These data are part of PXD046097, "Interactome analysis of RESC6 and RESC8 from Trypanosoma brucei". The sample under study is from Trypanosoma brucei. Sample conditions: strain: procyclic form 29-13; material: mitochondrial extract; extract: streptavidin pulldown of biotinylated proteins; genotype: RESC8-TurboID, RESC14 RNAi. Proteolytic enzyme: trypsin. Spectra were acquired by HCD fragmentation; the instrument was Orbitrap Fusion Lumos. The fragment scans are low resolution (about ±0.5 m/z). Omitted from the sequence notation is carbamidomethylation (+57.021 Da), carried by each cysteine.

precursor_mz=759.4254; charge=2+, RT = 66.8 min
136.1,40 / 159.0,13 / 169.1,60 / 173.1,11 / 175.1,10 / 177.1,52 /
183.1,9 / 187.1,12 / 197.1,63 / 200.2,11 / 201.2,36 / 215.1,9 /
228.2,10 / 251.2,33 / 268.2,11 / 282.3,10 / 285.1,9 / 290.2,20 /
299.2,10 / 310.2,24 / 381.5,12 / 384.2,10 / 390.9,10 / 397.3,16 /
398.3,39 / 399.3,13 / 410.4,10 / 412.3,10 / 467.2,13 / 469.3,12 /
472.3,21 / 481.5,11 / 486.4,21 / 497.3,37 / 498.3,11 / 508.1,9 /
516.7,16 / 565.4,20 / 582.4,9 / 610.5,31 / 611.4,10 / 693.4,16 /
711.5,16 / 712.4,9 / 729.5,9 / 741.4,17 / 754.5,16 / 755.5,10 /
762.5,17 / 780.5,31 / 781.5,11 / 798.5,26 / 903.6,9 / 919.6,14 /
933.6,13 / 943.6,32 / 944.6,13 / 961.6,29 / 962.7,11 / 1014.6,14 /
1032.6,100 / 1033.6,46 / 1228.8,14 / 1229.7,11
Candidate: IHFVLTSYAPVISA
Estimated probability: 0.99
Formula: C73H112N16O19
Monoisotopic mass: 1516.8290 Da
Explained intensity: 57%
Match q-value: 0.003
Taxon: Trypanosoma brucei
Termini: one end was not made by the enzyme
Fragment annotation: 136.1 [imm. Y] | 177.1 [y2] | 251.2 [b2] | 290.2 [y3] | 398.3 [b3] | 399.3 [b3 13C] | 469.3 [a4 or y5-NH3] | 481.5 [b8++] | 486.4 [y5] | 497.3 [b4] | 498.3 [b4 13C] | 582.4 [a5] | 610.5 [b5] | 611.4 [b5 13C] | 693.4 [b6-H2O] | 711.5 [b6] | 712.4 [b6 13C] | 780.5 [b7-H2O] | 781.5 [b7-H2O 13C] | 798.5 [b7] | 933.6 [a8] | 943.6 [b8-H2O] | 944.6 [b8-H2O 13C] | 961.6 [b8] | 962.7 [b8 13C] | 1014.6 [b9-H2O] | 1032.6 [b9] | 1033.6 [b9 13C] | 1228.8 [b11] | 1229.7 [b11 13C]